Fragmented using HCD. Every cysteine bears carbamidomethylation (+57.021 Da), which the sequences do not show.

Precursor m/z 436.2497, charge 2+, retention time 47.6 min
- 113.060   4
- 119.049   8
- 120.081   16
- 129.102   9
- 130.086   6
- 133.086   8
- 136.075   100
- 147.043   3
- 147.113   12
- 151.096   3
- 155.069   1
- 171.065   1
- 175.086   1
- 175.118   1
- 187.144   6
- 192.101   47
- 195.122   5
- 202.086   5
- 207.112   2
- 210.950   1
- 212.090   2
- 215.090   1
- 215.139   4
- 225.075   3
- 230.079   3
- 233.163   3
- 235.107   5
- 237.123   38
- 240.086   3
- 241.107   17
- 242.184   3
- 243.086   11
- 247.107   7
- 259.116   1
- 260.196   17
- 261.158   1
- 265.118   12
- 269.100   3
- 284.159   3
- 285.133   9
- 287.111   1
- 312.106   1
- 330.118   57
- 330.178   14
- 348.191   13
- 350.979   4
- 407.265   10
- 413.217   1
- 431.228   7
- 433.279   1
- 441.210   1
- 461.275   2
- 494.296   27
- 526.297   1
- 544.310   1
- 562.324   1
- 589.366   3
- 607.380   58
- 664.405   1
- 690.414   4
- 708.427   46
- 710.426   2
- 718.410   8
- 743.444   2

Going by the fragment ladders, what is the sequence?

Given a precursor m/z of 436.2497 and a charge of 2+, the neutral mass equals 870.485 Da.

y ions: C-terminus first, starting mass water plus a proton (19.018):
y1 147.113: +128.095 = K
y2 260.196: +113.083 = L/I
y3 407.265: +147.069 = F
y4 494.296: +87.031 = S
y5 607.380: +113.084 = L/I
y6 708.427: +101.047 = T
From the last y ion up to MH+: 163.07 = Y

Matched peptide: YTLSFLK. Calculated mass: 870.485 Da. The ladders do not distinguish L from I.

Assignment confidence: confident
Fragment annotation: imm F = 120.081; y1-H2O = 129.102; y1-NH3 = 130.086; imm Y = 136.075; y1 = 147.113; internal TL-CO = 187.144; internal SF-CO = 207.112; internal TL = 215.139; internal FL-CO = 233.163; internal SF = 235.107; a2 = 237.123; y2-H2O = 242.184; b2-H2O = 247.107; y2 = 260.196; internal FL = 261.158; b2 = 265.118; internal LSF-H2O = 330.178; internal LSF = 348.191; y3 = 407.265; internal LSFL = 461.275; y4 = 494.296; y5-H2O = 589.366; y5 = 607.380; y6-H2O = 690.414; y6 = 708.427